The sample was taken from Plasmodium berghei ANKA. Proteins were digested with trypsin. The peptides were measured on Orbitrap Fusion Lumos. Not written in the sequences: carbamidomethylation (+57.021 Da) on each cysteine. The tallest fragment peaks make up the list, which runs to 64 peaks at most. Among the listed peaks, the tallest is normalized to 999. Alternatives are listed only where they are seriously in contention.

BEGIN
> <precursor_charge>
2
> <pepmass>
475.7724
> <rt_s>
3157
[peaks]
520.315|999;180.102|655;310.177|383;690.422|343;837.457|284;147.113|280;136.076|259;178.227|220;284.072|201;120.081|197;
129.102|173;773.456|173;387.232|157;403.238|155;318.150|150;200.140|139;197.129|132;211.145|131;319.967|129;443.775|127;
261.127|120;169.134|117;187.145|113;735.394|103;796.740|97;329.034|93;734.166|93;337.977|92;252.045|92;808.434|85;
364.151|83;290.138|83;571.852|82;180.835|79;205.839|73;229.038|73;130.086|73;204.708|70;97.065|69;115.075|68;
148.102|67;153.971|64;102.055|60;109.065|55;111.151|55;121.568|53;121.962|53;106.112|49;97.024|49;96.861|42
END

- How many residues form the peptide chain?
  Length: 8 residues.

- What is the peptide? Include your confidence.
  IM(+15.99)GIPIYK [high]

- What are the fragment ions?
  147.113 (y1), 310.177 (y2), 520.315 (y4), 690.422 (y6), 837.457 (y7), 261.127 (b2), 318.150 (b3), 129.102 (y1-H2O), 130.086 (y1-NH3), 773.456 (y7-CH4SO), 197.129 (b2-CH4SO), 443.775 (p-CH4SO 2+), 136.076 (imm Y)

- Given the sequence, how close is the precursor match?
  From the calculated m/z, 475.7726, an error of -0.5 ppm follows.

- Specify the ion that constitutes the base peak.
  The ion at m/z 520.315 is y4, corresponding to the last 4 residues (PIYK), charge 1+.